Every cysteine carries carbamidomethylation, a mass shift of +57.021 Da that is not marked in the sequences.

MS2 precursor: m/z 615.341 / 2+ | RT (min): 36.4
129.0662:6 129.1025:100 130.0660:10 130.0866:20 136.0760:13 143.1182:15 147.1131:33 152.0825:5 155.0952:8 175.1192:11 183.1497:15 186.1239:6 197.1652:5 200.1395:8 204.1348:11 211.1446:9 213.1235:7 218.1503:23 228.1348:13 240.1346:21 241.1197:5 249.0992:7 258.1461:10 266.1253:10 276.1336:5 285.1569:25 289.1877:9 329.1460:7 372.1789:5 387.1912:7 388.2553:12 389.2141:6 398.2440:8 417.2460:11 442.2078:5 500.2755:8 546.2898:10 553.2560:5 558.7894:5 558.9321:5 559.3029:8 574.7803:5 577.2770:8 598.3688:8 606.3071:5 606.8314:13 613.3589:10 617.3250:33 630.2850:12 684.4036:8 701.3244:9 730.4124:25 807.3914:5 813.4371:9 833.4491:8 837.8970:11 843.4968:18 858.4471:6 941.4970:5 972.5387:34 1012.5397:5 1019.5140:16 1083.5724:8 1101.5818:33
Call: KEELIAEQAAK (very high)
Modified residues: none
Elemental formula: C53H92N14O19
Explained intensity: 58%
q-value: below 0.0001
Organism: Bombyx mori
Measured neutral mass: 1228.667 Da
Ions assigned:
129.0662 6 none
129.1025 100 y1-H2O
130.0660 10 none
130.0866 20 y1-NH3
136.0760 13 none
143.1182 15 none
147.1131 33 y1
152.0825 5 none
155.0952 8 none
175.1192 11 none
183.1497 15 none
186.1239 6 none
197.1652 5 none
200.1395 8 y2-H2O
204.1348 11 none
211.1446 9 none
213.1235 7 none
218.1503 23 y2
228.1348 13 none
240.1346 21 b2-H2O
241.1197 5 b2-NH3
249.0992 7 none
258.1461 10 b2
266.1253 10 none
276.1336 5 none
285.1569 25 none
289.1877 9 y3
329.1460 7 internal AEQ
372.1789 5 internal EEL
387.1912 7 b3
388.2553 12 none
389.2141 6 none
398.2440 8 none
417.2460 11 y4
442.2078 5 none
500.2755 8 b4
546.2898 10 y5
553.2560 5 none
558.7894 5 none
558.9321 5 none
559.3029 8 none
574.7803 5 none
577.2770 8 none
598.3688 8 none
606.3071 5 none
606.8314 13 precursor-NH3^2
613.3589 10 b5
617.3250 33 y6
630.2850 12 none
684.4036 8 none
701.3244 9 none
730.4124 25 y7
807.3914 5 none
813.4371 9 b7
833.4491 8 none
837.8970 11 none
843.4968 18 y8
858.4471 6 none
941.4970 5 b8
972.5387 34 y9
1012.5397 5 b9
1019.5140 16 none
1083.5724 8 b10
1101.5818 33 y10

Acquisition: Biological source: Bombyx mori. Sample details: material: whole animal; time: pupa, day 3 post-pupation; stage: pupa. Enzyme used for proteolysis: trypsin. Instrument = Orbitrap Exploris 480; fragmentation = HCD.